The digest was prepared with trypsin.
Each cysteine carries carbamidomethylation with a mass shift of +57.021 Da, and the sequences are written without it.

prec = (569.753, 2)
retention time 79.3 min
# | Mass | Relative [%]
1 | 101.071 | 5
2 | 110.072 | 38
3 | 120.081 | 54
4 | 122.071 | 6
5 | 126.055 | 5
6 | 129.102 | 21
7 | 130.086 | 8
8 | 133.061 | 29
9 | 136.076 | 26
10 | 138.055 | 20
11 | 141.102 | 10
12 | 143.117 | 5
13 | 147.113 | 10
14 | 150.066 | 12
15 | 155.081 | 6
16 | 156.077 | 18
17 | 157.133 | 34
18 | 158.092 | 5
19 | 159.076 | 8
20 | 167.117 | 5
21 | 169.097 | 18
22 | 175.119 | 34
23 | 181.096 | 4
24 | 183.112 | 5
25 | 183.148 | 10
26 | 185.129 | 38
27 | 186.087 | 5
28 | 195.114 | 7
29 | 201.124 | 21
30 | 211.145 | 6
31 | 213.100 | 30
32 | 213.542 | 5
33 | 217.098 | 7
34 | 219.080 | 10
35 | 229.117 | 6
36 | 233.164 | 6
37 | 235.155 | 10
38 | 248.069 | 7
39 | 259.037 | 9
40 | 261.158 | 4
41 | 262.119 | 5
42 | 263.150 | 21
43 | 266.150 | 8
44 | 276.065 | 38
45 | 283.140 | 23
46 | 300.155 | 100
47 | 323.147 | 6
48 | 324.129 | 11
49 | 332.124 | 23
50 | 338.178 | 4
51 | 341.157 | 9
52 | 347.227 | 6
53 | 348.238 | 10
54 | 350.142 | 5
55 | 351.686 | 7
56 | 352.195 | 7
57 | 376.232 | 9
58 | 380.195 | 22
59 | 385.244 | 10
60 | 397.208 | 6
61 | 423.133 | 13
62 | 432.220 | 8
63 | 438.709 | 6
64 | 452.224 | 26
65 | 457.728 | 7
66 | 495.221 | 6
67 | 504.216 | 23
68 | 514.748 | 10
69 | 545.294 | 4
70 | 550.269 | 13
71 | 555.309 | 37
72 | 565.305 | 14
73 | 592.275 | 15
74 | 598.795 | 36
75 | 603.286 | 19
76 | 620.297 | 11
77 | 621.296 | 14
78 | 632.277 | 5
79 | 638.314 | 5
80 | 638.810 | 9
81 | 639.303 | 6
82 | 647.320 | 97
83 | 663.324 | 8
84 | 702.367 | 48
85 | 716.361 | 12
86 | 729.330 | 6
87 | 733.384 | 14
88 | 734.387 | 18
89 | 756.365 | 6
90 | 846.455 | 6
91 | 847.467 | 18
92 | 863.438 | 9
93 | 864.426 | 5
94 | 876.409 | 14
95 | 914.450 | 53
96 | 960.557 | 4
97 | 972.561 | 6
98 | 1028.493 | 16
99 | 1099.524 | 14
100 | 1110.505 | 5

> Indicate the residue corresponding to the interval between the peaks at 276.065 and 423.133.
The peaks are 147.068 apart, matching phenylalanine (F) with residue mass 147.068.

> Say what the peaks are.
y1 +H: 156.08
y2 +G: 213.10
y3 +Q: 341.16
y4 +Y: 504.22
y5 +V: 603.29
y6 +I: 716.36
y7 +F: 863.44
y7++: 432.22
b2 +DC: 276.07
b3 +F: 423.13
y3-H2O: 323.15
y3-NH3: 324.13
a2: 248.07
imm Q: 101.07
imm H: 110.07
imm F: 120.08
imm Y: 136.08

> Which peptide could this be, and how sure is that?
DCFIVYQGH - very strong

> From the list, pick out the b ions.
b2 and b3.

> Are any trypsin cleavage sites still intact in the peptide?
None present.

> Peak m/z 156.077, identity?
It is y1 at m/z 156.077: the last residue (H), charge 1+.

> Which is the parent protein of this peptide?
NADH-ubiquinone oxidoreductase 75 kDa subunit, mitochondrial (Ndufs1, Q91VD9), residues 563 to 571.